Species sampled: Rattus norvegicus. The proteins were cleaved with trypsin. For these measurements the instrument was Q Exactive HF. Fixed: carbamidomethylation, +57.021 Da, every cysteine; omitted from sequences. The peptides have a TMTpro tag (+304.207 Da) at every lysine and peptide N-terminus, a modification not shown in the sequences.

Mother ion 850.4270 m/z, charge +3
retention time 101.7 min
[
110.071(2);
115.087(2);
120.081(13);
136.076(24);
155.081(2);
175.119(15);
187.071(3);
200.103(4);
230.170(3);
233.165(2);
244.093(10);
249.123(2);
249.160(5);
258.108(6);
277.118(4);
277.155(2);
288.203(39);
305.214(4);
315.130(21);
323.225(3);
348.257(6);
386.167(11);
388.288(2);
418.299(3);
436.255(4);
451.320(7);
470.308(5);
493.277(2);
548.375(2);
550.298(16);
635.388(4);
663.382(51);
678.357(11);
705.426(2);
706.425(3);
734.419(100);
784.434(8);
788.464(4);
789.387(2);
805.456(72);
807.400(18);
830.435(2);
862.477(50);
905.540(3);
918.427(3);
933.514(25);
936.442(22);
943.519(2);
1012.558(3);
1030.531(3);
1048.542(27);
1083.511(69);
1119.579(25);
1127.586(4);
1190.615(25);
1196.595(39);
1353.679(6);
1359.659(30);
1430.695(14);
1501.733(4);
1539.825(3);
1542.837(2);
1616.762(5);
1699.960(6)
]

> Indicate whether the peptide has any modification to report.
Negative.

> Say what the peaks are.
m/z 175.12: y_1
m/z 288.20: y_2
m/z 678.36: y_5
m/z 807.40: y_6
m/z 936.44: y_7
m/z 1083.51: y_8
m/z 1196.60: y_9
m/z 1359.66: y_10
m/z 1430.70: y_11
m/z 1501.73: y_12
m/z 1616.76: y_13
m/z 436.26: b_1
m/z 493.28: b_2
m/z 550.30: b_3
m/z 663.38: b_4
m/z 734.42: b_5
m/z 805.46: b_6
m/z 862.48: b_7
m/z 933.51: b_8
m/z 1048.54: b_9
m/z 1119.58: b_10
m/z 1190.62: b_11
m/z 1353.68: b_12
m/z 789.39: y_6-H2O
m/z 918.43: y_7-H2O
m/z 1030.53: b_9-H2O
m/z 635.39: a_4
m/z 706.43: a_5
m/z 187.07: internal AD
m/z 200.10: internal AAG
m/z 244.09: internal GAD
m/z 249.12: internal FE-CO
m/z 249.16: internal YI-CO
m/z 258.11: internal EQ
m/z 277.12: internal FE
m/z 277.16: internal YI
m/z 315.13: internal AGAD
m/z 120.08: immonium F
m/z 136.08: immonium Y
m/z 305.21: intact tag

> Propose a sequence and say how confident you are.
MGGLAAGADAAYIFEEQFDIR
Confidence: 99%

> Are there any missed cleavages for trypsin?
There are none.

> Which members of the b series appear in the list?
b1, b2, b3, b4, b5, b6, b7, b8, b9, b10, b11 and b12.

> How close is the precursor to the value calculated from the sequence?
m/z (calc) = 850.4270; error = 0.0 ppm.

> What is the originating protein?
ATP-dependent 6-phosphofructokinase, platelet type (Pfkp, P47860), residues 593 to 613.